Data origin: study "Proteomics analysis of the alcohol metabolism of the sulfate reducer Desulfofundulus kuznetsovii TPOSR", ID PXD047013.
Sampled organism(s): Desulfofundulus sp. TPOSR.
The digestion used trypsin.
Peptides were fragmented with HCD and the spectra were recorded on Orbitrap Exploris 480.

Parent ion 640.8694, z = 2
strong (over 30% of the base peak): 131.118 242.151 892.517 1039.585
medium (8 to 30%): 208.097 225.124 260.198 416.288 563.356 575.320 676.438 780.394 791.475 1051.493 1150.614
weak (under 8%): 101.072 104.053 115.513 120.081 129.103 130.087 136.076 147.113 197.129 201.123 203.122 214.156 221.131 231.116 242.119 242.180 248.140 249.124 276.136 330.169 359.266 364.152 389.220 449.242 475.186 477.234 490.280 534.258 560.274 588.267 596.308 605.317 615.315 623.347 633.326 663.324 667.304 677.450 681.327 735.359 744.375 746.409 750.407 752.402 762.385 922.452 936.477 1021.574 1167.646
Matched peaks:
147.113: y1 +K
260.198: y2 +L
359.266: y3 +V
416.288: y4 +G
563.356: y5 +F
676.438: y6 +I
791.475: y7 +D
892.517: y8 +T
1039.585: y9 +F
1167.646: y10 +Q
242.151: b2 +LQ
389.220: b3 +F
129.103: y1-H2O
130.087: y1-NH3
1021.574: y9-H2O
1150.614: y10-NH3
575.320: y10-H2O^2
225.124: b2-NH3
588.267: b5-NH3
214.156: a2
221.131: internal FT-CO
248.140: internal QF-CO
249.124: internal FT
276.136: internal QF
330.169: internal TDI
364.152: internal FTD
477.234: internal FTDI
101.072: Imm-Q
120.081: Imm-F
Suggested sequence: LQFTDIFGVLK
Conf.: very high, 99%
Not ruled out: -
Modifications: none
Chemical formula: C62H97N13O16
Mass error: +5.2 ppm
Explained intensity: 70%
Bond coverage: 10 of 10
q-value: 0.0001
Neutral mass: 1279.724 Da